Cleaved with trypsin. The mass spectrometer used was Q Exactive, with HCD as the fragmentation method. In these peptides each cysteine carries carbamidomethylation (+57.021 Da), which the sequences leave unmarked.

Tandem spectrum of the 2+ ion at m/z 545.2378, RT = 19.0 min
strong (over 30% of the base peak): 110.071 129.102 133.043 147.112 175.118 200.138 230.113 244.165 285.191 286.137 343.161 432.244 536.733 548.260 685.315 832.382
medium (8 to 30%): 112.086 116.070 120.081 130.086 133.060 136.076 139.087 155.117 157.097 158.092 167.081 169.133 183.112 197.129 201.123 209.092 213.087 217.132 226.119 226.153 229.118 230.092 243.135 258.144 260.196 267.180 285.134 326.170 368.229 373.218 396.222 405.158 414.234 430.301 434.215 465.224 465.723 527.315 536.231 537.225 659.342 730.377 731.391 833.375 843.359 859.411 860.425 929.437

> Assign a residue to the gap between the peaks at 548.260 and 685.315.
Delta = 137.055; match: histidine (H) (residue mass 137.059).

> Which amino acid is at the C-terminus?
R = arginine.

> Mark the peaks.
175.118 [y1 +R] | 434.215 [y3 +MQ] | 548.260 [y4 +N] | 685.315 [y5 +H] | 343.161 [y5++] | 832.382 [y6 +F] | 929.437 [y7 +P] | 465.224 [y7++] | 405.158 [b3 +CPF] | 158.092 [y1-NH3] | 133.043 [a1] | 230.092 [a2] | 536.231 [parent-H2O++] | 110.071 [immonium H] | 112.086 [immonium R-NH3] | 120.081 [immonium F]

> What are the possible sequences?
  CPFHNMQR (confidence 0.99)

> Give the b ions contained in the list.
b3.

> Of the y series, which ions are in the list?
y1, y3, y4, y5, y6 and y7.

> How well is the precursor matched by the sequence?
Computed m/z 545.2395, giving -3.1 ppm error.

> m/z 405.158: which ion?
The peak at m/z 405.158 is b3: the first 3 residues (CPF), charge 1+.